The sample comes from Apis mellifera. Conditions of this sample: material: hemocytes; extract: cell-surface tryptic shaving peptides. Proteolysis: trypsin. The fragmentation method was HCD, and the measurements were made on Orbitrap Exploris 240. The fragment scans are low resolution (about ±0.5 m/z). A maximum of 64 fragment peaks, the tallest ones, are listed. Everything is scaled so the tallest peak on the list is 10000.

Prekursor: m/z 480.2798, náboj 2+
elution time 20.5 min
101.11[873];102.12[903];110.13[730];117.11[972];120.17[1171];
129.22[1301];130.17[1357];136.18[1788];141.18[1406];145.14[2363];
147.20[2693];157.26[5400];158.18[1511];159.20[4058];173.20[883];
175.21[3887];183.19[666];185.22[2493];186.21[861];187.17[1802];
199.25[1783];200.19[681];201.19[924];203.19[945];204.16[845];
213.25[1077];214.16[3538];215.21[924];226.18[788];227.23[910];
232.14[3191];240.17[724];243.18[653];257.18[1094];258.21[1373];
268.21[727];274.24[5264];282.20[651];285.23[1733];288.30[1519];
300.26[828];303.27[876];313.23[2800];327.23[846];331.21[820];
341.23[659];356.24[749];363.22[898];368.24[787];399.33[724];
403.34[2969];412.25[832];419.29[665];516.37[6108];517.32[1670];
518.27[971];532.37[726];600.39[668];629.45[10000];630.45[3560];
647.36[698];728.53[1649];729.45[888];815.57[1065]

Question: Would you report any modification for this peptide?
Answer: No, nothing to report.

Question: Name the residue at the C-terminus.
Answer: The residue is arginine (R).

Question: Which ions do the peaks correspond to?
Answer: 175.21: y1 +R, 274.24: y2 +V, 403.34: y3 +E, 516.37: y4 +I, 629.45: y5 +L, 728.53: y6 +V, 815.57: y7 +S, 145.14: b2 +SG, 232.14: b3 +S, 331.21: b4 +V, 157.26: y1-H2O, 257.18: y2-NH3, 399.33: y7-H2O^2+, 214.16: b3-H2O, 313.23: b4-H2O, 117.11: a2, 517.32: y4 M+1, 630.45: y5 M+1, 729.45: y6 M+1

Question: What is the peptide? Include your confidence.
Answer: SGSVLIEVR
Reliability: near certain
Not ruled out: nothing close

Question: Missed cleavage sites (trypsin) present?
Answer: No.

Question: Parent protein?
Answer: Uncharacterized protein LOC412543 isoform X1 (412543, A0A7M7R7L3), residues 157 to 165.

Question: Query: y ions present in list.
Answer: y1, y2, y3, y4, y5, y6 and y7.

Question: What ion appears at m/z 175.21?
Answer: Identity of m/z 175.21: y1 - the last residue (R), charge 1+.